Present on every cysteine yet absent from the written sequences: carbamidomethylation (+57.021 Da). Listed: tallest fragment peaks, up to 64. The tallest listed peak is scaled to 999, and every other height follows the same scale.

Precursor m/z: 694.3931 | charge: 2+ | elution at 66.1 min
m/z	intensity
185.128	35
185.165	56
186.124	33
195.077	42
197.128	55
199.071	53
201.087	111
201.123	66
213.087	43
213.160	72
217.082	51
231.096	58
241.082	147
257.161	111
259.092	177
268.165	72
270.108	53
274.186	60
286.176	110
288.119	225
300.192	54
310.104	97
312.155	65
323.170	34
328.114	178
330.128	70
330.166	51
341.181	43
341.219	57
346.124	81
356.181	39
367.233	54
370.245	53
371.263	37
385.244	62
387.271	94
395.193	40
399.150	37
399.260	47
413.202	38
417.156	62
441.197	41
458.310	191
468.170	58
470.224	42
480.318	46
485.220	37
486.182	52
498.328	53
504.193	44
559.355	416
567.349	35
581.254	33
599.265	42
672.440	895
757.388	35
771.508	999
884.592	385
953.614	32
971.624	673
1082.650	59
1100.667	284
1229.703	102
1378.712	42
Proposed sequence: SAEESLVLTALVR (0.99)
Formula: C60H106N16O21 | Error: -0.1 ppm | Explained intensity: 86% | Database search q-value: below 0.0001 | Protein: Pumilio/PUF RNA binding protein 7 (LMXM_31_1750, E9B2V1) | Location: 224-236 | Observed mass: 1386.772 Da | Stretches of unproven order: S1-A2, V12-R13
Peak labels: 274.19 -> y2 | 387.27 -> y3 | 458.31 -> y4 | 559.36 -> y5 | 672.44 -> y6 | 771.51 -> y7 | 884.59 -> y8 | 971.62 -> y9 | 1100.67 -> y10 | 1229.70 -> y11 | 288.12 -> b3 | 417.16 -> b4 | 504.19 -> b5 | 257.16 -> y2-NH3 | 370.25 -> y3-NH3 | 953.61 -> y9-H2O | 1082.65 -> y10-H2O | 270.11 -> b3-H2O | 399.15 -> b4-H2O | 486.18 -> b5-H2O | 599.27 -> b6-H2O | 185.13 -> int. AL | 185.17 -> int. LV-CO | 199.07 -> int. ES-H2O | 201.09 -> int. AE | 201.12 -> int. SL | 213.16 -> int. LV | 217.08 -> int. ES | 231.10 -> int. EE-CO | 241.08 -> int. EE-H2O | 259.09 -> int. EE | 268.17 -> int. LTA-H2O | 286.18 -> int. LTA | 300.19 -> int. SLV | 312.16 -> int. ESL-H2O | 328.11 -> int. EES-H2O | 330.13 -> int. AEE | 330.17 -> int. ESL | 346.12 -> int. EES | 385.24 -> int. VLTA | 399.26 -> int. LTAL

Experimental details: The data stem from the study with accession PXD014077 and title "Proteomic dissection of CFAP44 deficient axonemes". Sample source (organism): Leishmania mexicana MHOM/GT/2001/U1103. Sample details: strain: MHOM/GT/2001/U1103 Cas9 T7; material: flagellar skeletons (axonemes) of promastigotes; genotype: parental (Cas9 T7); extract: detergent- and salt-insoluble flagellar skeleton fraction. enzyme=trypsin. Instrument: Q Exactive; fragmentation: HCD.